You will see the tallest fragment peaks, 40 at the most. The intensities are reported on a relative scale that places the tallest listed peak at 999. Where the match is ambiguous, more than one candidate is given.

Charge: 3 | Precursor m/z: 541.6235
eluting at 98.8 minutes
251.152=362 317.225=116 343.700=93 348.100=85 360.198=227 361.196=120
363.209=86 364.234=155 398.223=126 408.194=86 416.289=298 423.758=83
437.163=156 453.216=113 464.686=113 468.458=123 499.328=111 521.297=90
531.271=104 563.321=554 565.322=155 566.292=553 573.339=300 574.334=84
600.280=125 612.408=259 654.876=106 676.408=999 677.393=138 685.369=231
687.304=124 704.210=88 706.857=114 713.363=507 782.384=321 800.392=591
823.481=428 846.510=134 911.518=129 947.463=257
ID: LHISDFSFLM(+15.99)VLGK
Estimated probability: 99%
Next best: -
Chemical formula: C76H119N17O20S
Calculated mass: 1621.8538 Da
Bond coverage: 8 of 13
Protein match: Protein kinase C gamma type (PRKCG, P05129)
Observed mass: 1621.849 Da
Fragment ions: 251.152 is b2 | 360.198 is int(LM(+15.99)V) | 364.234 is b3 | 408.194 is int(FLM(+15.99)) | 416.289 is y4 | 563.321 is y5 | 566.292 is b5 | 612.408 is y6-CH4SO | 676.408 is y6 | 685.369 is a6 | 713.363 is b6 | 782.384 is b7-H2O | 800.392 is b7 | 823.481 is y7 | 846.510 is y8-CH4SO | 947.463 is b8

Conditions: Material from Homo sapiens was analysed. Sample conditions: material: cerebral cortex; clinical group: chronic traumatic encephalopathy; extract: sarkosyl-insoluble fraction. Digestion was done with trypsin. For these measurements the instrument was timsTOF Pro.